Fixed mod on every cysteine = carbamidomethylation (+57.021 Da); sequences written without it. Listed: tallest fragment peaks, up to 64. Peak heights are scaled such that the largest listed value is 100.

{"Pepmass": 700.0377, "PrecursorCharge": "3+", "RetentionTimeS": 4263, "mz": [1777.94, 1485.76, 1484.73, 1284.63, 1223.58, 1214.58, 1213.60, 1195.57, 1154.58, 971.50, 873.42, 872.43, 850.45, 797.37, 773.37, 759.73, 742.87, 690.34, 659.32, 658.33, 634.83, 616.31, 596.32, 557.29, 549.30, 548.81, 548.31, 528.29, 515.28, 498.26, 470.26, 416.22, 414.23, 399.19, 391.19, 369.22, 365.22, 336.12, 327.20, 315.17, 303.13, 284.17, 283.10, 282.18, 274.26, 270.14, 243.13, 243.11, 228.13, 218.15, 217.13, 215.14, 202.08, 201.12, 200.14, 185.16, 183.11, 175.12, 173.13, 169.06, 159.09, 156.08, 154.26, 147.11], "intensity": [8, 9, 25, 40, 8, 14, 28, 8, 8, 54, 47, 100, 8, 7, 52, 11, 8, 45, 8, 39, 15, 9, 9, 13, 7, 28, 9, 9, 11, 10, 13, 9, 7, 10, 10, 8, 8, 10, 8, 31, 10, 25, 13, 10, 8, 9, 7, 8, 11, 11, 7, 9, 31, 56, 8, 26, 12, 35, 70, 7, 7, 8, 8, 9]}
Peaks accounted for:
y1 147.11
y2 284.17
y4 557.29
y5 658.33
y6 773.37
y7 872.43
y8 971.50
y10 1213.60
y11 1284.63
y13 1484.73
y13^2 742.87
b2 201.12
b5 515.28
b2-18 183.11
b3-18 270.14
b5-17 498.26
a2 173.13
internal NL-28 200.14
internal SN 202.08
internal NL 228.13
internal NQ 243.11
internal TSN 303.13
internal SNL 315.17
internal NLV 327.20
internal SNLV 414.23
internal TSNL 416.22
Plausible peptides:
#1 VTSNLVSIANQVVDTCLHK (firm)
Modifications: only the fixed ones
Molecular formula: C89H152N26O30S
Monoisotopic mass: 2097.0888 Da
Precursor error: +1.2 ppm
Intensity explained: 59%
Neutral mass: 2097.091 Da
Residues the ladder does not order: V1-T2, S3-L5, S7-I8, N10-Q11, C16-L17

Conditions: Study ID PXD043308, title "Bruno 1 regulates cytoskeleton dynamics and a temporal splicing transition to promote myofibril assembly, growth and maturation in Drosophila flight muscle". Sample source (organism): Drosophila melanogaster. Recorded for this sample: material: flight muscle. Protease used: trypsin. Instrument: Q Exactive HF; fragmentation: HCD.